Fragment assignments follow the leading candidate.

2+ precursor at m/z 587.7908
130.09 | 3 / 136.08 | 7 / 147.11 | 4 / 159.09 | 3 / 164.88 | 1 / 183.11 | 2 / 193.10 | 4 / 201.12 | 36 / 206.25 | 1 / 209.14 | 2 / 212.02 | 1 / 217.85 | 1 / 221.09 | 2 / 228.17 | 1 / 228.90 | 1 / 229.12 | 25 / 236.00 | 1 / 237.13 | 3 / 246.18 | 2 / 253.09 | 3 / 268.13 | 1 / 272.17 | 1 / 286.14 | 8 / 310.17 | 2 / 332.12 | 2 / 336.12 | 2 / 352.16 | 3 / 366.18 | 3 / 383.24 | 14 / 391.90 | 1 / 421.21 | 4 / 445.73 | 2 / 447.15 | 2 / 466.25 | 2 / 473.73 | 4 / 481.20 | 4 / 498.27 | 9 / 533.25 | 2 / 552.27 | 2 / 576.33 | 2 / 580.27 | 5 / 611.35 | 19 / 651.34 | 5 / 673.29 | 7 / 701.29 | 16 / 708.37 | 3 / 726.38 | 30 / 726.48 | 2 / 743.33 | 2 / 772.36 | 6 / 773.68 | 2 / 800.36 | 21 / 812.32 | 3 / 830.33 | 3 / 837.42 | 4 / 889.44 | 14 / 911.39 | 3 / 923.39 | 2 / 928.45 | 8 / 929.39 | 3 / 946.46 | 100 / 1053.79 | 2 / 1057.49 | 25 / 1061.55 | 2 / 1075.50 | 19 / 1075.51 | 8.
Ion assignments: y1+ 147.11, y2+ 246.18, y3+ 383.24, y4+ 498.27, y5+ 611.35, y6+ 726.38, y7+ 889.44, y8+ 946.46, y8++ 473.73, y9+ 1075.51, b2+ 229.12, b3+ 286.14, b8+ 929.39, y1-NH3+ 130.09, y2-H2O+ 228.17, y6-H2O+ 708.37, y8-H2O+ 928.45, y9-H2O+ 1057.49, b3-H2O+ 268.13, b8-H2O+ 911.39, a2+ 201.12, internal GY-CO 193.10, internal HV-CO 209.14, internal GY 221.09, internal HV 237.13, internal DH 253.09, internal GYD 336.12, internal DHV 352.16, internal LDH 366.18, internal DLDH 481.20, immonium Y 136.08
Peptide candidates:
#1 VEGYDLDHVK | 99%
Mods: none; Chemical formula: C52H79N13O18; Theoretical neutral mass: 1173.5666 Da; Precursor mass error: +0.4 ppm; Cleavages seen: 9 of 9; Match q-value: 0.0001; Species: Staphylococcus aureus; Neutral mass: 1173.567 Da; Residues the ladder does not order: none

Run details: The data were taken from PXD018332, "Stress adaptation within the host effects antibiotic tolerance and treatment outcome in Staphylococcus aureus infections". Derived from Staphylococcus aureus. Insoluble protein fraction digested with trypsin by microwave-assisted digestion (60°C, 30 min), dried, dissolved in 0.1% formic acid; nanoAcquity UPLC coupled to Q Exactive, HCD fragmentation. The sample: extract: insoluble protein fraction, trypsin digest. Protease: trypsin. Spectra from Q Exactive.